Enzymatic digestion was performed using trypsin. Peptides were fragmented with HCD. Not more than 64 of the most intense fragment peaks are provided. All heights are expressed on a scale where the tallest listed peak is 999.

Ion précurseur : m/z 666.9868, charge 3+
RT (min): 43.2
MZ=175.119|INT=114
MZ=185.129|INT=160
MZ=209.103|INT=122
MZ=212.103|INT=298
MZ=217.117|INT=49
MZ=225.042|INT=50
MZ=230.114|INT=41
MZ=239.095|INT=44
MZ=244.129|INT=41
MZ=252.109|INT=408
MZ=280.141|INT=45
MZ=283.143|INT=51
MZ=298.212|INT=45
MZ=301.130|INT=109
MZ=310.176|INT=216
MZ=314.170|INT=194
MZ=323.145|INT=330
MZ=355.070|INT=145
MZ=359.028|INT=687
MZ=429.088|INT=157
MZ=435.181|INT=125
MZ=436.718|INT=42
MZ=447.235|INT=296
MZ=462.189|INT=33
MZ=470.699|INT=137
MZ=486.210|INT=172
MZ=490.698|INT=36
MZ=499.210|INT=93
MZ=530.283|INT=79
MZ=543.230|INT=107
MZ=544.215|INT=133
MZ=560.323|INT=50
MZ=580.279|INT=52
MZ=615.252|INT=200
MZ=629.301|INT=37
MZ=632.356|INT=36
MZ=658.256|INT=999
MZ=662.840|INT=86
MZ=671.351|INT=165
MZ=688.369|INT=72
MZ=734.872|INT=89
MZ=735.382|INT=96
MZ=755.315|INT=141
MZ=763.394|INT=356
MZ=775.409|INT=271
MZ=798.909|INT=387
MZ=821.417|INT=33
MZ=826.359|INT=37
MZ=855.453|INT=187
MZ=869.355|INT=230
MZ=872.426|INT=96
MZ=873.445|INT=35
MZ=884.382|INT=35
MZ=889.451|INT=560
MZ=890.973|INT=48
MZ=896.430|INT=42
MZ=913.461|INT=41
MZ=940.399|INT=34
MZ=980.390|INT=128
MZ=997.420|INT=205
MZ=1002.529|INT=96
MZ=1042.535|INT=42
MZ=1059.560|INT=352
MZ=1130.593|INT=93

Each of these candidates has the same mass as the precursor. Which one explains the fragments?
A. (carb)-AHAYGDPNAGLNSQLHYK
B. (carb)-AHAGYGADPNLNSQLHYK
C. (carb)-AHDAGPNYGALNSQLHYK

Answer A: (carb)-AHAYGDPNAGLNSQLHYK. Matched fragment ions of the b and y series: 22 for A, 12 for B and 13 for C.

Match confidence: secure
Identified fragments: 209.103 (int. HA); 212.103 (int. PN); 252.109 (b2); 283.143 (int. PNA); 301.130 (int. HY); 310.176 (y2); 323.145 (b3); 435.181 (b8^2+); 436.718 (y7-NH3^2+); 447.235 (y3); 462.189 (b9-NH3^2+); 470.699 (b9^2+); 486.210 (b4); 490.698 (b10-NH3^2+); 499.210 (b10^2+); 530.283 (y9^2+); 543.230 (b5); 560.323 (y4); 658.256 (b6); 662.840 (y12-NH3^2+); 671.351 (y12^2+); 755.315 (b7); 775.409 (y6); 869.355 (b8); 872.426 (y7-NH3); 889.451 (y7); 940.399 (b9); 980.390 (b10-NH3); 997.420 (b10); 1002.529 (y8); 1042.535 (y9-NH3); 1059.560 (y9); 1130.593 (y10)